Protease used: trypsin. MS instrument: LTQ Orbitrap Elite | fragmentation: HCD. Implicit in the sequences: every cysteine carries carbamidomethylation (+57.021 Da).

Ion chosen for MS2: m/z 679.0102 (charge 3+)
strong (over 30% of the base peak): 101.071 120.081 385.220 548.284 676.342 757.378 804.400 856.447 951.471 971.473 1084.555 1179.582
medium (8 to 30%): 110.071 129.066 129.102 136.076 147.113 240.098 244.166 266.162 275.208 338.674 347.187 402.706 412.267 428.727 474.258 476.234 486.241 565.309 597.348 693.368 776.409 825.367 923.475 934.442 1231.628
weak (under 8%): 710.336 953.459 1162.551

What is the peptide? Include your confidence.
RVEYQQFLDVCGQHKK
How sure: confident

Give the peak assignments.
120.081	b2-NH3++
804.400	b6
676.342	b5
971.473	y8
548.284	b4
757.378	y6
1084.555	y9
385.220	b3
101.071	imm(Q)
951.471	b7
1179.582	b9
856.447	y7
338.674	b5++
412.267	y3
923.475	a7
776.409	a6
136.076	imm(Y)
129.102	y1-H2O
597.348	y5
110.071	imm(H)
266.162	int HK
1231.628	y10
402.706	b6++
147.113	y1
934.442	b7-NH3
486.241	y8++
275.208	y2
476.234	b7++
428.727	y7++
953.459	y8-H2O
1162.551	b9-NH3

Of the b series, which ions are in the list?
b3, b4, b5, b6, b7 and b9.

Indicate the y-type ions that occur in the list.
y1, y2, y3, y5, y6, y7, y8, y9 and y10.